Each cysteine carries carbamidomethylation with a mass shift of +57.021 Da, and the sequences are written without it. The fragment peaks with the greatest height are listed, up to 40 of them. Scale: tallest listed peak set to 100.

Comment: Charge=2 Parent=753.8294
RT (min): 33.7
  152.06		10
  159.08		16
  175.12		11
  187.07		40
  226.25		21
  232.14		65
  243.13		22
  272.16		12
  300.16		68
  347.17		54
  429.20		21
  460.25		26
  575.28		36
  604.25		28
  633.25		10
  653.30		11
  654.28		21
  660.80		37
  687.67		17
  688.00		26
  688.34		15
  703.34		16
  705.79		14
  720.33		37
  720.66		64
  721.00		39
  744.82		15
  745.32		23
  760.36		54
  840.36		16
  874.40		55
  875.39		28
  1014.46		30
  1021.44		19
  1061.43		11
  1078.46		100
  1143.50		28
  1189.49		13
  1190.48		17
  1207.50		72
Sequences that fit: {"DAIEGM(ox)NGQDLDGR": "99%"}
Calculated monoisotopic mass: 1505.6416 Da
Error: +1.7 ppm
Backbone bonds with an ion: 12 of 13
Stretches of unproven order: D1-A2
Peaks accounted for: y10 = 1078.46; y11 = 1207.50; b3 = 300.16; y2 = 232.14; y8 = 874.40; y7 = 760.36; y3 = 347.17; b2 = 187.07; y12²⁺ = 660.80; y5 = 575.28; y10-CH4SO = 1014.46; y11²⁺ = 604.25; y11-CH4SO = 1143.50; y4 = 460.25; parent-NH3²⁺ = 745.32; int. IE = 243.13; b4 = 429.20; y9 = 1021.44; y11-NH3 = 1190.48; y6 = 703.34; a2 = 159.08; parent-H2O²⁺ = 744.82; y11-H2O = 1189.49; a3 = 272.16; y1 = 175.12; y10-NH3 = 1061.43; b6 = 633.25

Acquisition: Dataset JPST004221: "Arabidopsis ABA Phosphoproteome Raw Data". Source organism: Arabidopsis thaliana. The enzyme used for digestion was trypsin. The mass spectrometer used was Q Exactive, with HCD as the fragmentation method.